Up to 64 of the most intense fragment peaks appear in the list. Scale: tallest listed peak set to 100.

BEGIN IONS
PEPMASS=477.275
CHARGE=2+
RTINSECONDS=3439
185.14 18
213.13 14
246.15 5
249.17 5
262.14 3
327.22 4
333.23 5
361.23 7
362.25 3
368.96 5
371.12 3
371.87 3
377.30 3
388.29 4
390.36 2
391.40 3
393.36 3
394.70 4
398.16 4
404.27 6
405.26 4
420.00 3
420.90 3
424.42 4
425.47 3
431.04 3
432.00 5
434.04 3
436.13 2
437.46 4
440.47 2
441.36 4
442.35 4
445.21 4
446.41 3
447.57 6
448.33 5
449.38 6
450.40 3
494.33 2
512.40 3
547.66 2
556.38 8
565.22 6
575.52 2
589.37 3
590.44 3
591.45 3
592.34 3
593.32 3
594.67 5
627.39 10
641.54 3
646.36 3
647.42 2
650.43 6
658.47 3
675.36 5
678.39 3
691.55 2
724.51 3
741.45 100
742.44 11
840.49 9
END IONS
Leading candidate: IVNAYFVK
Match confidence: firm, 99%
Elemental formula: C47H72N10O11; Calculated mass: 952.5382 Da; Intensity explained: 48%; Cleavages seen: 6 of 7; From protein: Proline--tRNA ligase (proS, Q600Q7); Position in protein: 53-60; Organism: Mesomycoplasma hyopneumoniae; Neutral mass: 952.535 Da; Order not fixed by the main ion series: V7-K8
Peak annotations: a2 185.14, b2 213.13, y2 246.15, b3 327.22, y3 393.36, y4 556.38, y5 627.39, y6 741.45, y6 13C 742.44, y7 840.49

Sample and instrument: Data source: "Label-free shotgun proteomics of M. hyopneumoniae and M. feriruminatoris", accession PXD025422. The study covers Mesomycoplasma hyopneumoniae 232 and Mycoplasma feriruminatoris. The sample: strain: 232; material: cells; medium: Hayflick medium without glucose with 0.5% sodium pyruvate; time: 48 h growth. For digestion, trypsin was used. Instrument used: LTQ Orbitrap Velos. Fragmentation used: CID. The fragment scans are low resolution (about ±0.5 m/z).